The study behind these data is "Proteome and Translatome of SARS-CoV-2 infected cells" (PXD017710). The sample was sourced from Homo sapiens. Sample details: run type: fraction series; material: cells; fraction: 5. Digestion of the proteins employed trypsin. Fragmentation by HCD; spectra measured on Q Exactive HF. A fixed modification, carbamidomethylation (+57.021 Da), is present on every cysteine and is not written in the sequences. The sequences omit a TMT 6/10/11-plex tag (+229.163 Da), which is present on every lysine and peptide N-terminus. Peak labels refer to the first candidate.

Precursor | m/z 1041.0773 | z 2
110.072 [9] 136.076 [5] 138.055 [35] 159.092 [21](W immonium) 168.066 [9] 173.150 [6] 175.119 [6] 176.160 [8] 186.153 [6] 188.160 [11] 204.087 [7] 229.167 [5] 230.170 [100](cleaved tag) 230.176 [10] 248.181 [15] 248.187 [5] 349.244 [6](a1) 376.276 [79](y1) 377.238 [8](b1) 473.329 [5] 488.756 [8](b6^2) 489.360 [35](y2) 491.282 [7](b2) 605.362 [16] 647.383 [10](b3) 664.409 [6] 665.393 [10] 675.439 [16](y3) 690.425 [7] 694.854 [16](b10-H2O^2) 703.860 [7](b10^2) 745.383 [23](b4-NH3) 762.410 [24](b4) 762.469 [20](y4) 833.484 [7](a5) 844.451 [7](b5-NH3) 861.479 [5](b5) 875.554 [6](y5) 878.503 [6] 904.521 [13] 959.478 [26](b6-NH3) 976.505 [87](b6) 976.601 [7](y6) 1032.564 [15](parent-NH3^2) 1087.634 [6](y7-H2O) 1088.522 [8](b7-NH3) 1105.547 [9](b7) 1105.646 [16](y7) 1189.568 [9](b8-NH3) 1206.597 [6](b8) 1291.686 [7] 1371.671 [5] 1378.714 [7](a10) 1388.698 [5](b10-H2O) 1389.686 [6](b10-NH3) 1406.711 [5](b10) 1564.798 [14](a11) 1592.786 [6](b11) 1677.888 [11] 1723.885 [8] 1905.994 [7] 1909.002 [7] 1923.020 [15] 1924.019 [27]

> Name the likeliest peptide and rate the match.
{"FNRDVDETISWIK": "99%"}

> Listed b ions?
b1, b2, b3, b4, b5, b6, b7, b8, b10 and b11.